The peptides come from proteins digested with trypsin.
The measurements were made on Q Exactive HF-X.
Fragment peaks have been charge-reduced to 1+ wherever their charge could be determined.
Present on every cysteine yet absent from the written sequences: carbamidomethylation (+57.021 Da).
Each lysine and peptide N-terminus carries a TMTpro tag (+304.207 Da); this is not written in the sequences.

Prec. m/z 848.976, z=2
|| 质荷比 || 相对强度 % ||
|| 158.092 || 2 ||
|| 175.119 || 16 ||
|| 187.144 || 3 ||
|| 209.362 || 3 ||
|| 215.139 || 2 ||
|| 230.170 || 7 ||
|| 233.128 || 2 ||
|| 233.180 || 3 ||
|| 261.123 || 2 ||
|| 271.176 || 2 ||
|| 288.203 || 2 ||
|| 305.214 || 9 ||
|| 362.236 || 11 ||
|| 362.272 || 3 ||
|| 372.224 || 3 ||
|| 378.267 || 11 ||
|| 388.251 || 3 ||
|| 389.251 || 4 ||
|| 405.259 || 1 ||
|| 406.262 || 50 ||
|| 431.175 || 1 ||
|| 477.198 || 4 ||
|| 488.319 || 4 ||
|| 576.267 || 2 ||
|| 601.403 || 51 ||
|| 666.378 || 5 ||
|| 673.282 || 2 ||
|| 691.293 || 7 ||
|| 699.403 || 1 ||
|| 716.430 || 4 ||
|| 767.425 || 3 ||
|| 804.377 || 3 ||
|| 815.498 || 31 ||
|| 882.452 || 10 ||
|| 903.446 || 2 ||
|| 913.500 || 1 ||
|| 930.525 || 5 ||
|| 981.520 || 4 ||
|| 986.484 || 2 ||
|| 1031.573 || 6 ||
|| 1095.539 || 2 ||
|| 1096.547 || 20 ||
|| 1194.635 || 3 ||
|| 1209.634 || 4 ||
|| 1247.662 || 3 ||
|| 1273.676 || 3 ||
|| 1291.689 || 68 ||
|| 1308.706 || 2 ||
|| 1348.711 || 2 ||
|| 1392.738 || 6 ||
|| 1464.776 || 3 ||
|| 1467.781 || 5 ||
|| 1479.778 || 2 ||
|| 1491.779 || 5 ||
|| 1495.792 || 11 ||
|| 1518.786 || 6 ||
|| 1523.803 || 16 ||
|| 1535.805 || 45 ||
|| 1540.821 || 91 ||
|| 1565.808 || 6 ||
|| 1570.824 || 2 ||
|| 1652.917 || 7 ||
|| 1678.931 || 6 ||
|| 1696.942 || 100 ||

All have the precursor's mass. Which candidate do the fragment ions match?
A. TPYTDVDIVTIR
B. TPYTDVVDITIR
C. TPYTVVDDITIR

A

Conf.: 99%
Matched peaks: y1-NH3 at 158.092, y1 at 175.119, internal TI-CO at 187.144, internal TI at 215.139, internal PY-CO at 233.128, internal PY at 261.123, y2-NH3 at 271.176, y2 at 288.203, intact tag at 305.214, y3-NH3 at 372.224, a1 at 378.267, y3 at 389.251, b1 at 406.262, internal TDVD at 431.175, internal PYTD at 477.198, y4 at 488.319, internal PYTDV at 576.267, y5 at 601.403, b3 at 666.378, internal PYTDVD at 691.293, y6-NH3 at 699.403, y6 at 716.430, b4 at 767.425, y7 at 815.498, b5 at 882.452, y8-NH3 at 913.500, y8 at 930.525, b6 at 981.520, y9 at 1031.573, b7 at 1096.547, y10 at 1194.635, b8 at 1209.634, y11-H2O at 1273.676, y11 at 1291.689, b9 at 1308.706, prec at 1696.942